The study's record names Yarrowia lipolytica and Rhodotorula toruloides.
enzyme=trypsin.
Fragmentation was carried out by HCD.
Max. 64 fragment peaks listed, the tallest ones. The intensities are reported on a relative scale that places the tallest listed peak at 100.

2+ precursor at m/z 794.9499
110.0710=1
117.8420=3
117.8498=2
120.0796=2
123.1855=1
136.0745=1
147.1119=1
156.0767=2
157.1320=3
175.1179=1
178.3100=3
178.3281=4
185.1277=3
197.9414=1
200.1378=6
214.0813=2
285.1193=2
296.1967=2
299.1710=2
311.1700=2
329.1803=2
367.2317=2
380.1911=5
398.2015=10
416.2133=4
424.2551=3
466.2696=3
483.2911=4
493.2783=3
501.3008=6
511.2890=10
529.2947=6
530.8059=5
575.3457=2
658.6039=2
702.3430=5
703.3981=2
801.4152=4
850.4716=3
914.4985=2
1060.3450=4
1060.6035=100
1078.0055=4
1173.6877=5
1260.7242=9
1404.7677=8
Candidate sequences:
- LAGSSIPLFQTDVLK 99%
PTMs: none; Mass error: -1.2 ppm; Bonds covered: 8 of 14; Measured neutral mass: 1587.885 Da; Cleavage: one end was not made by the enzyme
Fragment ions: 120.0796 = Imm-F | 147.1119 = y1 | 157.1320 = a2 | 185.1277 = b2 | 311.1700 = b4-H2O | 329.1803 = b4 | 398.2015 = b5-H2O | 416.2133 = b5 | 501.3008 = a6 | 511.2890 = b6-H2O | 529.2947 = b6 | 530.8059 = y9 2+ | 575.3457 = y5 | 702.3430 = internal-PLFQTD | 703.3981 = y6 | 850.4716 = y7 | 1060.6035 = y9 | 1173.6877 = y10 | 1260.7242 = y11 | 1404.7677 = y13